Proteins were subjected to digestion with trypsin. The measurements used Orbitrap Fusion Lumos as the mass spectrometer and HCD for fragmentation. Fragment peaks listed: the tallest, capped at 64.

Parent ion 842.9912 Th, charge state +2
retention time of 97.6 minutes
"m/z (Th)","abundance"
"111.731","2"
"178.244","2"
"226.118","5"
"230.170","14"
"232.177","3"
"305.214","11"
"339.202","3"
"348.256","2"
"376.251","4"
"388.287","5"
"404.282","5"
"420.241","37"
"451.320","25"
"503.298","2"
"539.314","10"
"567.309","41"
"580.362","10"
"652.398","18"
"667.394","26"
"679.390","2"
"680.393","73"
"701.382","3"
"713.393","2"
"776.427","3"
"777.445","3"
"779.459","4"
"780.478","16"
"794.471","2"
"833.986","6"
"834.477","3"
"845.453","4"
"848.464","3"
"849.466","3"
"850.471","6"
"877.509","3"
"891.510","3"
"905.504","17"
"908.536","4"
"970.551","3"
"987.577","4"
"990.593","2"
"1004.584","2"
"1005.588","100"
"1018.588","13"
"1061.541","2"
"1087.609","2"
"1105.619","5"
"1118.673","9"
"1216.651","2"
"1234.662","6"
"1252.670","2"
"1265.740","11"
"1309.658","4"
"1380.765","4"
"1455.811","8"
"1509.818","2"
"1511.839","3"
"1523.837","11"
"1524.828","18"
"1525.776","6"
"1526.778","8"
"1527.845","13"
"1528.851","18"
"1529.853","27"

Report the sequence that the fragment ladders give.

The 2+ precursor at m/z 842.9912 corresponds to a neutral mass of 1683.968 Da.

The y-ion series, read from the C-terminus, with a start of 19.018 (water plus a proton):
y1 451.320: +432.302 = K(+304.21)
y2 580.362: +129.042 = E
y3 667.394: +87.032 = S
y4 780.478: +113.084 = L/I
y5 908.536: +128.058 = Q
y6 1005.588: +97.052 = P
y7 1118.673: +113.085 = L/I
y8 1265.740: +147.067 = F
Gap between the last y ion and the whole peptide (MH+): 419.24 = D with the terminal +304.21

The b ladder begins at 1.007 (a proton) and is read from the N-terminus:
b1 420.241: +419.234 = D with the terminal +304.21
b2 567.309: +147.068 = F
b3 680.393: +113.084 = L/I
b4 777.445: +97.052 = P
b5 905.504: +128.059 = Q
b6 1018.588: +113.084 = L/I
b7 1105.619: +87.031 = S
b8 1234.662: +129.043 = E
Taking water and the last b ion from MH+ leaves 432.30 = K(+304.21)

Matched to (tmtpro)-DFLPQLSEK(tmtpro), 1683.969 Da calc. The mass differences alone cannot distinguish L from I.

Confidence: almost certain, 99%
Annotated peaks:
226.12: internal-PQ
305.21: intact tag
339.20: internal-LPQ
420.24: b1
451.32: y1
503.30: y6++
539.31: a2
567.31: b2
580.36: y2
652.40: a3
667.39: y3
680.39: b3
777.45: b4
780.48: y4
833.99: precursor-H2O++
834.48: precursor-NH3++
877.51: a5
891.51: y5-NH3
905.50: b5
908.54: y5
987.58: y6-H2O
990.59: a6
1005.59: y6
1018.59: b6
1087.61: b7-H2O
1105.62: b7
1118.67: y7
1216.65: b8-H2O
1234.66: b8
1265.74: y8